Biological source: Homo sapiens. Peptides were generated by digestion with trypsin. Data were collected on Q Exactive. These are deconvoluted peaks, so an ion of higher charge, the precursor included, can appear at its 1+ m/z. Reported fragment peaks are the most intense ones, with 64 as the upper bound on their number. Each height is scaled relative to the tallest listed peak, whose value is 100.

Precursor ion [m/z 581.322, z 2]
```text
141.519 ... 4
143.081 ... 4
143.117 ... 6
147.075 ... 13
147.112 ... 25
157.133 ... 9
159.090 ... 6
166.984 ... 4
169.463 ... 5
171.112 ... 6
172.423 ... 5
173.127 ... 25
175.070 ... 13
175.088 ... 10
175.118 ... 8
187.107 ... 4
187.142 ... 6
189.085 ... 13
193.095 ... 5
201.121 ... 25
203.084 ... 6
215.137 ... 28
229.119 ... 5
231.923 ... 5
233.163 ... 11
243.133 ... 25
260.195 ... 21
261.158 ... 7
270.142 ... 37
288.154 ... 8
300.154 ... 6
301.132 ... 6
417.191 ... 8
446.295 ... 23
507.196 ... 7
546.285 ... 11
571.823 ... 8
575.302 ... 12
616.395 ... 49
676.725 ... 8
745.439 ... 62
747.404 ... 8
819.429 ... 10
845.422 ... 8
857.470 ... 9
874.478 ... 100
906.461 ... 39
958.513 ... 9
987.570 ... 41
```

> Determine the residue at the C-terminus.
Lysine, i.e. K.

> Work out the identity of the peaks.
143.117 internal GI-CO
147.075 a2
147.112 y1
171.112 internal GI
173.127 internal SL-CO
175.070 b2
187.107 internal SV
201.121 internal SL
215.137 internal LE-CO
243.133 internal LE
260.195 y2
270.142 b3-H2O
288.154 b3
300.154 internal EGI
417.191 b4
446.295 y4
616.395 y6
745.439 y7
857.470 y8-NH3
874.478 y8
987.570 y9

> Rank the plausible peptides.
SSLEEGISVLK
Assignment confidence: 99%

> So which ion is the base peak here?
m/z 874.478 is assigned as y8, that is, the last 8 residues (EEGISVLK), charge 1+.

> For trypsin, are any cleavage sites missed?
No site was missed.